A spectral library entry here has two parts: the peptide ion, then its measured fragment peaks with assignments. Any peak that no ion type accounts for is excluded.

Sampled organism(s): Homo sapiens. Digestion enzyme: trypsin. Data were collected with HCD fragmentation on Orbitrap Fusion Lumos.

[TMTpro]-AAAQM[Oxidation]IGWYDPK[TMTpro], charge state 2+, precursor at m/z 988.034
#1 ion 136.08: 32 <imm. Y>
#2 ion 305.21: 59 <tag ion>
#3 ion 348.26: 42 <a1>
#4 ion 376.25: 149 <b1>
#5 ion 447.29: 113 <b2>
#6 ion 451.32: 88 <y1>
#7 ion 518.33: 129 <b3>
#8 ion 548.37: 1000 <y2>
#9 ion 618.39: 22 <a4>
#10 ion 646.38: 141 <b4>
#11 ion 663.40: 87 <y3>
#12 ion 729.42: 114 <b5-CH4SO>
#13 ion 793.42: 93 <b5>
#14 ion 826.46: 65 <y4>
#15 ion 842.51: 76 <b6-CH4SO>
#16 ion 878.51: 17 <a6>
#17 ion 899.53: 61 <b7-CH4SO>
#18 ion 906.50: 73 <b6>
#19 ion 956.03: 297 <precursor-CH4SO++>
#20 ion 963.52: 47 <b7>
#21 ion 979.51: 27 <precursor-NH3++>
#22 ion 1012.54: 34 <y5>
#23 ion 1069.56: 98 <y6>
#24 ion 1085.61: 58 <b8-CH4SO>
#25 ion 1121.61: 42 <a8>
#26 ion 1149.60: 37 <b8>
#27 ion 1182.65: 41 <y7>
#28 ion 1248.67: 36 <b9-CH4SO>
#29 ion 1265.69: 37 <y8-CH4SO>
#30 ion 1312.67: 21 <b9>
#31 ion 1363.70: 265 <b10-CH4SO>
#32 ion 1427.70: 146 <b10>
#33 ion 1535.82: 25 <y11-CH4SO>
Est. probability: 99%